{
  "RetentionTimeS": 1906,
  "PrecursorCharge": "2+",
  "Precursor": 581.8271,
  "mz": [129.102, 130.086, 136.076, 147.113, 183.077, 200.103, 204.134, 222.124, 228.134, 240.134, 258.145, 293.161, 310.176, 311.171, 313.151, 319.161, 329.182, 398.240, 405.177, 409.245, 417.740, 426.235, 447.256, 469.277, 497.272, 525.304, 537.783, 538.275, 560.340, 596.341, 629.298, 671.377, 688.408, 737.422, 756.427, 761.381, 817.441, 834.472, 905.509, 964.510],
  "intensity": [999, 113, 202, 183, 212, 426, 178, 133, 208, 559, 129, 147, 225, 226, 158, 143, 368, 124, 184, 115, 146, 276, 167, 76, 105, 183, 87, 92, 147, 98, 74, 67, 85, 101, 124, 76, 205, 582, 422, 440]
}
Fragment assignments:
y1 147.11
y2 310.18
y3 409.25
y6 737.42
y7 834.47
y7^2 417.74
y8 905.51
b2 258.15
b3 329.18
b4 426.24
y1-H2O 129.10
y1-NH3 130.09
y7-NH3 817.44
b2-H2O 240.13
b3-H2O 311.17
a4 398.24
int NI 228.13
int PTN 313.15
int PTNIV 525.30
imm(Y) 136.08
Matches:
1) EKAPTNIVYK: 99%
PTMs: none; Elemental formula: C53H87N13O16; Monoisotopic mass: 1161.6394 Da; Error: +0.2 ppm; Explained intensity: 64%; Backbone bonds with an ion: 6 of 9; From protein: Replication protein A 32 kDa subunit (RPA2, P15927); Position in protein: 84-93; Organism: Homo sapiens; Neutral mass: 1161.640 Da

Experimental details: Sample origin: Homo sapiens. Sample details: clinical group: histologically normal; time: fetal; material: gut; extract: basic reversed-phase peptide fractionation; method: basic reversed-phase fractionation, LTQ Orbitrap Elite; fraction: 19. Dissociation method: HCD.